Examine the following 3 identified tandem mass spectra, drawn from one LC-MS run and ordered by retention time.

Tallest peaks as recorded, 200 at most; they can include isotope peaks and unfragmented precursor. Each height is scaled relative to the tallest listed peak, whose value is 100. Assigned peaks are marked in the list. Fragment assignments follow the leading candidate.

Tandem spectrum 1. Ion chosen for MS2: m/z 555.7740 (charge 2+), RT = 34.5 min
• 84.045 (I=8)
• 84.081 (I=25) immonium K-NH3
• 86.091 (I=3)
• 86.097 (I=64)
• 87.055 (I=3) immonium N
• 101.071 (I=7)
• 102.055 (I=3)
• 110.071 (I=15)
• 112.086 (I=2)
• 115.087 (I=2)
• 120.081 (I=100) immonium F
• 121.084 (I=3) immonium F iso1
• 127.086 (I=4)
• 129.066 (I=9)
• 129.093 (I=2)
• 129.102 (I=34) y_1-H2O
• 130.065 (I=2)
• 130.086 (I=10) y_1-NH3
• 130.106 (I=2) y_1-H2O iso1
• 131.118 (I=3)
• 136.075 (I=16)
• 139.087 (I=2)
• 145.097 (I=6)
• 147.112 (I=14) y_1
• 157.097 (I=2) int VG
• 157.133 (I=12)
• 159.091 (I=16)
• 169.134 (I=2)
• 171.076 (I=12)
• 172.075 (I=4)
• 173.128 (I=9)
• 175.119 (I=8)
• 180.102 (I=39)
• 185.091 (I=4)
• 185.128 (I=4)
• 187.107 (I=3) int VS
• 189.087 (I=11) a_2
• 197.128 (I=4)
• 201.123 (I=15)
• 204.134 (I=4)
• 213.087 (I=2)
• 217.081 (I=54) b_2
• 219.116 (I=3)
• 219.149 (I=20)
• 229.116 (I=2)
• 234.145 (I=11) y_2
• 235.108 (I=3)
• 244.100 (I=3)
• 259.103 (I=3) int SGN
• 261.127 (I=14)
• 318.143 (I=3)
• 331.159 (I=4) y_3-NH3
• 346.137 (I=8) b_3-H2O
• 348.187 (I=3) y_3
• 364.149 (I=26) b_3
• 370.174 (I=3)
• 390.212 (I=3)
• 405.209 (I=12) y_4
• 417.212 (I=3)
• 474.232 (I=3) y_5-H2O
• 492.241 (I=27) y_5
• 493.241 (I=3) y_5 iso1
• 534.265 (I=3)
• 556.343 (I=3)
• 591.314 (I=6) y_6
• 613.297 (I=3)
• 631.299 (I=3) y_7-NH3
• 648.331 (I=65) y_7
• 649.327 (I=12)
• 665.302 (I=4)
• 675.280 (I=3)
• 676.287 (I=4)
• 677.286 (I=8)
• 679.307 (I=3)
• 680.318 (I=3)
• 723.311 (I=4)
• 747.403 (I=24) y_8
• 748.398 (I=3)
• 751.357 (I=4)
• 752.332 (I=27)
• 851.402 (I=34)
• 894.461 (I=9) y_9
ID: TDFVGVSGNSK [99%]
Another precursor seems to contribute: LM[+15.9949]VSMSTGNR, charge 2, m/z 556.26; its peaks: 175.119 [y_1], 261.127 [b_2], 534.265 [y_5], 665.302 [b_6], 752.332 [y_7], 851.402 [y_8]

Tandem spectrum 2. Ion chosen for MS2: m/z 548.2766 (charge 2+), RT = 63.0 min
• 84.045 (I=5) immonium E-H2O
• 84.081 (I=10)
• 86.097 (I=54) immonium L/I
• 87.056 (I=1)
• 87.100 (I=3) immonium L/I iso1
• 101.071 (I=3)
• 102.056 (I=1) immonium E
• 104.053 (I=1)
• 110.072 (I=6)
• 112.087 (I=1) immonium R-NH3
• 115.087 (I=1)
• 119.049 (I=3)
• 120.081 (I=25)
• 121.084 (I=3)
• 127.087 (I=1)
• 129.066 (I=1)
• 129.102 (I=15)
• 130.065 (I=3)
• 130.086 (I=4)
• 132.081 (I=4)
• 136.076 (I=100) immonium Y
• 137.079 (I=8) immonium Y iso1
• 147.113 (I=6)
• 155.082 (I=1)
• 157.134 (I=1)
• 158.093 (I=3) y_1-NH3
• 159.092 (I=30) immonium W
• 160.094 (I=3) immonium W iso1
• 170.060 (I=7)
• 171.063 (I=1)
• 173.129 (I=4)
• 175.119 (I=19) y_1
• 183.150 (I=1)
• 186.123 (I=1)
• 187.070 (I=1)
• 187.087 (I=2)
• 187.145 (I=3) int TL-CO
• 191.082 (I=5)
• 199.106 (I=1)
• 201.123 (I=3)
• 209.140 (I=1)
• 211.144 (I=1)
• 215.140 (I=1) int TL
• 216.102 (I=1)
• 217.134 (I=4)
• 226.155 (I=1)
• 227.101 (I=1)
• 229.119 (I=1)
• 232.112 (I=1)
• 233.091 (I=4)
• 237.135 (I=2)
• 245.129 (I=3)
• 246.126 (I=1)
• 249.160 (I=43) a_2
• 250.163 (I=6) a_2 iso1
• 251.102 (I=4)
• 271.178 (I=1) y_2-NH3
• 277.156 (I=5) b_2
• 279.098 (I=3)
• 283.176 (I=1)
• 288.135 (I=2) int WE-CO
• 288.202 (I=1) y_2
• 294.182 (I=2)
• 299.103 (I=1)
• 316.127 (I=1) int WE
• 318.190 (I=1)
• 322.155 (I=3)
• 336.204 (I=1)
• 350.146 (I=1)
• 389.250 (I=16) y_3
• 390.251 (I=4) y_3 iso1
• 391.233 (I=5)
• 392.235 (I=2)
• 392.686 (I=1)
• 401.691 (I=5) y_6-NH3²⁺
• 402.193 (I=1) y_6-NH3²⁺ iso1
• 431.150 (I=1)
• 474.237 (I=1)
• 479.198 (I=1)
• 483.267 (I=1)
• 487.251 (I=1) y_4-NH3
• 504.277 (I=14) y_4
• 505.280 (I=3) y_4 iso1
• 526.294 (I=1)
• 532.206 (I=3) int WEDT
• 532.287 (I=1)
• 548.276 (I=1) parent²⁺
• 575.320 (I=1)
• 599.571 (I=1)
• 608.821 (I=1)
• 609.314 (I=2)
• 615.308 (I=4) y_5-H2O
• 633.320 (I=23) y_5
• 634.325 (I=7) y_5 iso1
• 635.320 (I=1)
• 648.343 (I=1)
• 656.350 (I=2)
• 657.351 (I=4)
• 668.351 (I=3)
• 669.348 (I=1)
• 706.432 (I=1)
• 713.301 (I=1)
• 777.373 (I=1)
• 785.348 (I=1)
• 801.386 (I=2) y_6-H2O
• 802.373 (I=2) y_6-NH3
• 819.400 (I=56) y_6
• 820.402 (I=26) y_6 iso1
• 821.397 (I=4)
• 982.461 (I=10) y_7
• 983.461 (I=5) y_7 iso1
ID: LYWEDTLR [99%]

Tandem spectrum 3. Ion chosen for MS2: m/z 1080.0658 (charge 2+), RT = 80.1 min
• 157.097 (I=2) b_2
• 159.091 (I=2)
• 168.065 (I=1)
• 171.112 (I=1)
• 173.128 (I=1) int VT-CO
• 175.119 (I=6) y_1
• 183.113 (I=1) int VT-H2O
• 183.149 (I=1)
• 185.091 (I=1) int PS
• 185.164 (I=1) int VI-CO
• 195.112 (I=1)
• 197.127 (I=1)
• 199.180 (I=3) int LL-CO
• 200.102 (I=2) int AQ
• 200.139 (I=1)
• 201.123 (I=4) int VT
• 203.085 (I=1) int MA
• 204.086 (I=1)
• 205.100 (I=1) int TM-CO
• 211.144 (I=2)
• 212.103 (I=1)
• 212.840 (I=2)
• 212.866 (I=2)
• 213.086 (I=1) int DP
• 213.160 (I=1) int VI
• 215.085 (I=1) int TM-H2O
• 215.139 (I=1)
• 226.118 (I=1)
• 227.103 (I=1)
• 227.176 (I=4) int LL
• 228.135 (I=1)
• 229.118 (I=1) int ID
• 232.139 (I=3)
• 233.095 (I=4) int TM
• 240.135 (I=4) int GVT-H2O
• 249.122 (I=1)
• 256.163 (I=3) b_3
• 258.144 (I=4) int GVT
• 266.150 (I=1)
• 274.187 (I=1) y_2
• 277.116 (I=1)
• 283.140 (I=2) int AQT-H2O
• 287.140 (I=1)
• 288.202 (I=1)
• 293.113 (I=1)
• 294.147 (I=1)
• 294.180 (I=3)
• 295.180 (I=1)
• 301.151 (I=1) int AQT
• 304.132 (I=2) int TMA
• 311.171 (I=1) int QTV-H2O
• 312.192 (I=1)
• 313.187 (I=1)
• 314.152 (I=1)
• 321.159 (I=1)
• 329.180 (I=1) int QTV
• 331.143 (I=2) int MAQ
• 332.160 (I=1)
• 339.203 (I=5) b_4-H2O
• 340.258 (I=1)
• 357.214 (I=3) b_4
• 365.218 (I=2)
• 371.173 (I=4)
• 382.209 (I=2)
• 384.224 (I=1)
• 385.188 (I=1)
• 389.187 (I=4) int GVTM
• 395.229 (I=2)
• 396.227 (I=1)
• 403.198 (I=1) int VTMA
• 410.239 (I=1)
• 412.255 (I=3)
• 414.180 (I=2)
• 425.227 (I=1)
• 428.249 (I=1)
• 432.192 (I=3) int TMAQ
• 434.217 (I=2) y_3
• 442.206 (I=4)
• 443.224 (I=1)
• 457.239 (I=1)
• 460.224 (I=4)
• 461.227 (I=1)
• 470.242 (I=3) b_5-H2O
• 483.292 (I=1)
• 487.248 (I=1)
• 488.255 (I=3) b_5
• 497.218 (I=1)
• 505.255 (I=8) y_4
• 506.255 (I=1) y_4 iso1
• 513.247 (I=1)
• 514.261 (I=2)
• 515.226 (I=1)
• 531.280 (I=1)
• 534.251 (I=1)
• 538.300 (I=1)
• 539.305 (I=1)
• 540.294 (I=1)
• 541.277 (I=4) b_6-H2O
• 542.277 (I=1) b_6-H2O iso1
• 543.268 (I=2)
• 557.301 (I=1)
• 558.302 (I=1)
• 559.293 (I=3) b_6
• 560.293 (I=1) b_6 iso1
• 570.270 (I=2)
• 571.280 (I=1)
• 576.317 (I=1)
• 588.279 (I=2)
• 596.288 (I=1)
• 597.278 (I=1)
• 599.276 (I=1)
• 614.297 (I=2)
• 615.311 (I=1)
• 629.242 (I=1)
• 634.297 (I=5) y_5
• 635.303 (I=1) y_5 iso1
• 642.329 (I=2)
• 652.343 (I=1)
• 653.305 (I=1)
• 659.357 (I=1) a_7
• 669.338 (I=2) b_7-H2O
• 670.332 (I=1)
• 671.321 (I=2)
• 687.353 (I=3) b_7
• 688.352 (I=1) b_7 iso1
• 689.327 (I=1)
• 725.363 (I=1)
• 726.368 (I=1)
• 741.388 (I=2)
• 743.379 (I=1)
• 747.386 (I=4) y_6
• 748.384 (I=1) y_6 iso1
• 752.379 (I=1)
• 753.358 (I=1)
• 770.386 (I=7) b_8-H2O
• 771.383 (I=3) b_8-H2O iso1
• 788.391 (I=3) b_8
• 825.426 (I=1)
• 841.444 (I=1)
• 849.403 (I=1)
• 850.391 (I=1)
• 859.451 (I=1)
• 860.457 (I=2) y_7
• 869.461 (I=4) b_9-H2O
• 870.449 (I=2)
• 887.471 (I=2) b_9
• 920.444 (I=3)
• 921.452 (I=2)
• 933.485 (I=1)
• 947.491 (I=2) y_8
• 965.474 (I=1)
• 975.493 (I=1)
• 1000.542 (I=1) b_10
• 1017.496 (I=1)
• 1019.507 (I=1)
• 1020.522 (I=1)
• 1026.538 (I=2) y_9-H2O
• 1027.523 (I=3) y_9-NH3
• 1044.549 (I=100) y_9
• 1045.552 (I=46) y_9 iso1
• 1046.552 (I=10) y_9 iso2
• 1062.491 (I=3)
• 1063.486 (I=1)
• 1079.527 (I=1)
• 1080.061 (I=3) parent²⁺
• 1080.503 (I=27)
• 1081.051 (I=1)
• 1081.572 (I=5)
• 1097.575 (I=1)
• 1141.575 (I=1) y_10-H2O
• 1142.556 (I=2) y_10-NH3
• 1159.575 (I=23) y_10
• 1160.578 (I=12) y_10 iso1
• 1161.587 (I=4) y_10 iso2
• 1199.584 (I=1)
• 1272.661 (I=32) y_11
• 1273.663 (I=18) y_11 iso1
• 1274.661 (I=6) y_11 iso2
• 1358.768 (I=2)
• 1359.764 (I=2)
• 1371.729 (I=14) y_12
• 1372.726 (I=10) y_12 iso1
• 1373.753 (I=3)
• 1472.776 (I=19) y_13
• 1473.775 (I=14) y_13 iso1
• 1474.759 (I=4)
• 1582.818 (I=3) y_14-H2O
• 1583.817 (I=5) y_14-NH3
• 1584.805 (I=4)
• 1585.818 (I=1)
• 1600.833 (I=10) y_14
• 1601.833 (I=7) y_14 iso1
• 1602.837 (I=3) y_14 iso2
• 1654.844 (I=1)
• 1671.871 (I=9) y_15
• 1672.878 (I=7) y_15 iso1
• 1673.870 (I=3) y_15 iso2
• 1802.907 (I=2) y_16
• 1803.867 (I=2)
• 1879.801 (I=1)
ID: VGVTMAQTVIDPSLLEAC[+57.0215]VR [99%]

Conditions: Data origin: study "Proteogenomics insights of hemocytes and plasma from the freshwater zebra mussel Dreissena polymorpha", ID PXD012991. This one is from Dreissena polymorpha. The protease used was trypsin. Data were collected on Q Exactive.